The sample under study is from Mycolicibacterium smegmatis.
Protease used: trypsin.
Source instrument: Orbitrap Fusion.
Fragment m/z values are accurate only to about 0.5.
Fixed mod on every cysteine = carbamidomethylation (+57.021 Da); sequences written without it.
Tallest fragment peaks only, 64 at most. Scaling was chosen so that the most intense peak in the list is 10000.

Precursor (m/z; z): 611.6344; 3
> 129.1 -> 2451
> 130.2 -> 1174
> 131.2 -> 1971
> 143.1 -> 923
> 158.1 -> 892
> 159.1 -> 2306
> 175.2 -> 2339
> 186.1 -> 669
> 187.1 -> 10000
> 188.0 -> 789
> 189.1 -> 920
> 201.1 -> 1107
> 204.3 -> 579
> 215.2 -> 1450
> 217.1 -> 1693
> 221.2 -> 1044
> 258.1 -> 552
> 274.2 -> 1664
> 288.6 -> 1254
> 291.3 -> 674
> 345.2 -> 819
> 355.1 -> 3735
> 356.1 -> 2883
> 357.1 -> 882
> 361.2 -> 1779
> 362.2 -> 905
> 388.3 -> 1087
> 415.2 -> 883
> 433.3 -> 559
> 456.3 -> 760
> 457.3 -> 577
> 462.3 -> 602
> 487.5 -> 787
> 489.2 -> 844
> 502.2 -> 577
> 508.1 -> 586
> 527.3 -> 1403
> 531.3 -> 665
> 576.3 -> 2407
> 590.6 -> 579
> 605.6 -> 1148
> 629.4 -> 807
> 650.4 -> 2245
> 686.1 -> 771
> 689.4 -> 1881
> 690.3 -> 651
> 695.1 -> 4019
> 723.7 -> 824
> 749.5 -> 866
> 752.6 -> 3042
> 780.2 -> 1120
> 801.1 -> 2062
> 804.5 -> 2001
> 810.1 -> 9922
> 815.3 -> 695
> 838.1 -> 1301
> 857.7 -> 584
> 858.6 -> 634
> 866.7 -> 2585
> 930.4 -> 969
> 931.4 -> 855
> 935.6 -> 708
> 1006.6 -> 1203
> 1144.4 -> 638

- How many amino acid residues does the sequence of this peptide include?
  Number of residues: 16.

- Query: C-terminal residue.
  R = arginine.

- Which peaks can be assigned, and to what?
  175.2 -> y(1) +R, 361.2 -> y(3) +GE, 576.3 -> y(5) +SK, 689.4 -> y(6) +L, 345.2 -> y(6) 2+, 804.5 -> y(7) +D, 531.3 -> y(9) 2+ +WA, 695.1 -> y(12) 2+ +GRN, 752.6 -> y(13) 2+ +D, 810.1 -> y(14) 2+ +D, 866.7 -> y(15) 2+ +L, 215.2 -> b(2) +TL, 502.2 -> b(5) +DDG, 1144.4 -> b(10), 629.4 -> b(11) 2+ +L, 158.1 -> y(1)-NH3, 686.1 -> y(12)-H2O 2+, 801.1 -> y(14)-H2O 2+, 187.1 -> a(2), 159.1 -> imm(W), 690.3 -> y(6) 13C

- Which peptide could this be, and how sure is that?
  TLDDGRNWADLSKGER (confidence 99%)

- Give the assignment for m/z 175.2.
  For m/z 175.2, the assignment is y(1): the last residue (R), charge 1+.

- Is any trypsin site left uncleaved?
  Missed cleavage count: 2; located after R6 and K13.